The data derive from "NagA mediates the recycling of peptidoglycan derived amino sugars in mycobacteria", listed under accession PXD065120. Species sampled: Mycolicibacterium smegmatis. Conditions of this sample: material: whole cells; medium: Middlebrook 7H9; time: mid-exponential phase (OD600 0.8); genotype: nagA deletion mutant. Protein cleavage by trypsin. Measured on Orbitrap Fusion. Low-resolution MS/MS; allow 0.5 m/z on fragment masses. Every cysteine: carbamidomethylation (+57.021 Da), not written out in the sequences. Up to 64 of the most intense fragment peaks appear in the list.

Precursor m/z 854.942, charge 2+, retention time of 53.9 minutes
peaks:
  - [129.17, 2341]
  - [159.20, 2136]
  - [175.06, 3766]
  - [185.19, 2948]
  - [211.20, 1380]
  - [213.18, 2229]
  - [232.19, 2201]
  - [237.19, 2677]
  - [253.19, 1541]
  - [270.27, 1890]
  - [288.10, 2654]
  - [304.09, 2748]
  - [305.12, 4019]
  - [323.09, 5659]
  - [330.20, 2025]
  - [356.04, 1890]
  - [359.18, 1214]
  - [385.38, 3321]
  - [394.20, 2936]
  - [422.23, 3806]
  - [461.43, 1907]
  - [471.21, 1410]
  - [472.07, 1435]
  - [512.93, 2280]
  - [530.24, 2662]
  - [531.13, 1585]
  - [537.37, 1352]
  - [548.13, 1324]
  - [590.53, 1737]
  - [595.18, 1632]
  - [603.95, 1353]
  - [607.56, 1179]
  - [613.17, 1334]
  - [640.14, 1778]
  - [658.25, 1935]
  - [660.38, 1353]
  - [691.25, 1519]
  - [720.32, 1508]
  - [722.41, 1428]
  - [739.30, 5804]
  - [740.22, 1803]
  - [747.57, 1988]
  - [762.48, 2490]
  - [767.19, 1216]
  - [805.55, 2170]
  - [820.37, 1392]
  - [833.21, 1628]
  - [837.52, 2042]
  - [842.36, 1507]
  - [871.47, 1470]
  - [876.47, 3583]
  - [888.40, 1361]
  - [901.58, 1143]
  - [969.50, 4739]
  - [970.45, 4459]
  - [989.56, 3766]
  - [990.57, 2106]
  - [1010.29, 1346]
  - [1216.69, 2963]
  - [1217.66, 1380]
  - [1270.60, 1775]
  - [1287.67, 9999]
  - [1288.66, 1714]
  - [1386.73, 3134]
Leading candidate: GQHVANLLAFQPEER (confidence 99%)
Chemical formula: C75H117N23O23; Calculated monoisotopic mass: 1707.8693 Da; Intensity explained: 42%; Bond coverage: 10 of 14; Protein: DNA gyrase subunit A (gyrA, P48354); Measured neutral mass: 1707.869 Da; Residues the ladder does not order: G1-Q2, N6-L7, A9-F10, P12-E13
Labelled peaks: [(175.06, "y1"), (304.09, "y2"), (305.12, "b3-H2O"), (323.09, "b3"), (394.20, "a4"), (422.23, "b4"), (530.24, "y4"), (658.25, "y5"), (720.32, "b7"), (762.48, "y13^2+"), (805.55, "y6 or a8"), (876.47, "y7"), (989.56, "y8"), (990.57, "y8 M+1"), (1216.69, "y10"), (1217.66, "y10 M+1"), (1270.60, "y11-NH3"), (1287.67, "y11"), (1288.66, "y11 M+1"), (1386.73, "y12")]